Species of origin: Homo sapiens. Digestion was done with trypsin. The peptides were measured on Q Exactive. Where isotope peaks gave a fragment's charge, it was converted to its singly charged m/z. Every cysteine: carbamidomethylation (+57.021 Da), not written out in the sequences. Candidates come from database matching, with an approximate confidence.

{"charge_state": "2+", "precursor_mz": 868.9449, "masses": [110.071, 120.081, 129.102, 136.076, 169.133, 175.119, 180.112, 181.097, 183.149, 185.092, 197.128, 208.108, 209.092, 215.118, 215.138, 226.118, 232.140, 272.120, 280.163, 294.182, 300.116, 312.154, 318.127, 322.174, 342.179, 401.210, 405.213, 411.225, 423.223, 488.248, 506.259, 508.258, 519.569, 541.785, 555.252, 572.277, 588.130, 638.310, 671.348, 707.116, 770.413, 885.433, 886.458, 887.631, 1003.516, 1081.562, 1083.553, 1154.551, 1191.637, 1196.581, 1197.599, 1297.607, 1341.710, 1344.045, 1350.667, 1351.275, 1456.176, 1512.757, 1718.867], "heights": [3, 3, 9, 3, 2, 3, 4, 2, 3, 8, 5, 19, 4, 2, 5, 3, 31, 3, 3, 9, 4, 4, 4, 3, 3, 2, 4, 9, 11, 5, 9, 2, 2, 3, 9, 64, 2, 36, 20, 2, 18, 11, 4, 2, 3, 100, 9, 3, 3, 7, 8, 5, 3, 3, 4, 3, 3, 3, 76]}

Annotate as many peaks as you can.
175.119 [y1 +R] | 232.140 [y2 +G] | 572.277 [y5 +PQD] | 671.348 [y6 +V] | 770.413 [y7 +V] | 885.433 [y8 +D] | 1081.562 [y10 +PV] | 1196.581 [y11 +D] | 226.118 [b2 +QP] | 555.252 [y5-NH3] | 208.108 [b2-H2O] | 209.092 [b2-NH3] | 322.174 [b3-NH3] | 423.223 [b4-NH3] | 638.310 [b6-H2O] | 169.133 [int(PV-CO)] | 197.128 [int(PV)] | 215.138 [int(LT)] | 300.116 [int(TTD-H2O)] | 312.154 [int(DPV)] | 318.127 [int(TTD)] | 411.225 [int(PVDV)]

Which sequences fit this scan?
1) QPLTTDPVDVVPQDGR - 99%

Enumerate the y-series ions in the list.
y1, y2, y5, y6, y7, y8, y10 and y11.

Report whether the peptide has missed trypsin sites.
Missed sites: 0.

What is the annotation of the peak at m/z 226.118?
The signal at m/z 226.118 is annotated b2: the first 2 residues (QP), charge 1+.

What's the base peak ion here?
What appears at m/z 1081.562 is y10, namely the last 10 residues (PVDVVPQDGR), charge 1+.